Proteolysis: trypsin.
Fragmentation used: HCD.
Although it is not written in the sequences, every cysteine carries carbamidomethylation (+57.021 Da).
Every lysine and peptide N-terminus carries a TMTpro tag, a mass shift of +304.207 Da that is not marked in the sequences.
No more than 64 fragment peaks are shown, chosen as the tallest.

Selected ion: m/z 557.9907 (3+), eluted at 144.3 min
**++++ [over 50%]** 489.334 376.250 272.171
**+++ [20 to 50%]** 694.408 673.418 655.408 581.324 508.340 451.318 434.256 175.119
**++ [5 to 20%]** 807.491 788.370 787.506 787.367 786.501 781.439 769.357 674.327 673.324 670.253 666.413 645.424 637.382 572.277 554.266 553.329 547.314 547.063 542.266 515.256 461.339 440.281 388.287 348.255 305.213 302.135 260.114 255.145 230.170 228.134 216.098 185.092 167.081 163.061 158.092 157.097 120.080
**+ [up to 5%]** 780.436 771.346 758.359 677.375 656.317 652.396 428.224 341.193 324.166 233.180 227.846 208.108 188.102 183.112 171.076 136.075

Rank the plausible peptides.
{"EFILNNEGK": "near certain, 99%"}

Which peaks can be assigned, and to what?
581.324 [b2]; 694.408 [b3]; 508.340 [y2]; 434.256 [b1]; 451.318 [y1]; 305.213 [tag ion]; 120.080 [immonium F]; 807.491 [b4]; 637.382 [y3]; 553.329 [a2]; 666.413 [a3]

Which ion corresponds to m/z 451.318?
m/z 451.318, ion y1, the last residue (K), charge 1+.

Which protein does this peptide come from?
Formin-like protein 2 (FMNL2, Q96PY5), residues 928 to 936.

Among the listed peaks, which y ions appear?
y1, y2 and y3.